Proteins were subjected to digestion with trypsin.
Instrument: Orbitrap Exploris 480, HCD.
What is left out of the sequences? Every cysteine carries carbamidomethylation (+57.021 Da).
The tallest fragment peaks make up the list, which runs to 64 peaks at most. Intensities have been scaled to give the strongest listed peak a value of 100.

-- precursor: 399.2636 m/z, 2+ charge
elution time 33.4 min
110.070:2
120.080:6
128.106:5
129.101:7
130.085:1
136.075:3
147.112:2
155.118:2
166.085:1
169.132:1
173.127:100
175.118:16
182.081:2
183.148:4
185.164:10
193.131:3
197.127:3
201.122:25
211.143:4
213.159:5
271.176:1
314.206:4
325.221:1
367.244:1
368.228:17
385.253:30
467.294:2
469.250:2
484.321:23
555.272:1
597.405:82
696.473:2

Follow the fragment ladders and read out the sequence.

The precursor, m/z 399.2636 with charge state 2+, has neutral mass 796.513 Da.

y ions, from the C-terminus, starting at water plus a proton (19.018):
y1 175.118: +156.100 = R
y3 385.253: +210.135 = a gap that may be L/I + P (this step gives no order)
y4 484.321: +99.068 = V
y5 597.405: +113.084 = L/I
y6 696.473: +99.068 = V
Delta mass, final y ion to intact peptide (MH+): 101.05 = T

b ions, from the N-terminus, starting at a proton (1.007):
b2 201.122: +200.115 = a gap that may be L/I + S, or T + V (this step gives no order)
b3 314.206: +113.084 = L/I

Together the steps give TVLV[gap 210.135]R, with each open stretch written as its mass. L = Leu or Ile.

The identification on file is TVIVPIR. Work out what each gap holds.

The gap of 210.135 is PI, calculated 210.137.
Calculated mass 796.517 Da; observed 796.513 Da.

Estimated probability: 98%
Fragment ions:
y1	175.118
y3	385.253
y4	484.321
y5	597.405
y6	696.473
b2	201.122
b3	314.206
y2-NH3	271.176
y3-H2O	367.244
y3-NH3	368.228
y4-NH3	467.294
a2	173.127
int(VP-CO)	169.132
int(PI-CO)	183.148
int(VI-CO)	185.164
int(VP)	197.127
int(PI)	211.143
int(VI)	213.159